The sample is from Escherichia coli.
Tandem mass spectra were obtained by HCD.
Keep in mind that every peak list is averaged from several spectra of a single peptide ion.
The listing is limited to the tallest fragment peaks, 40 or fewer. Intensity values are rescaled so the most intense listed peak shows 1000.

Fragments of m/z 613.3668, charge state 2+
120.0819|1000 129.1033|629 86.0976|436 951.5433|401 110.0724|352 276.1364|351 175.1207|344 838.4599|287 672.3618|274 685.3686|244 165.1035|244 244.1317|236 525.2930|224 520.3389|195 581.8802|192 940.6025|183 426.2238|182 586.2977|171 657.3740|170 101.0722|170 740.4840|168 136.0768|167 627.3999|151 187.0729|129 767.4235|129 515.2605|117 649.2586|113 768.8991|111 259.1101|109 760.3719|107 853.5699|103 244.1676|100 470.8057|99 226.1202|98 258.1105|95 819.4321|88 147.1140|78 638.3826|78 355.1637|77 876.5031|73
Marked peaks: y1-18 = 129.10, immonium L/I = 86.10, y9^2 = 520.34, y8 = 940.60, y6 = 740.48, y5 = 627.40, b2 = 187.07, y7 = 853.57, y2 = 244.17, y8^2 = 470.81, y1 = 147.11, b4-18 = 355.16
Hits: {"ADVSLILRNPK": "secure, 99%"}
PTMs: none; Monoisotopic mass: 1224.7190 Da; Intensity explained: 28%; Backbone bonds with an ion: 7 of 10; Order taken from the database: A1-D2, L7-N9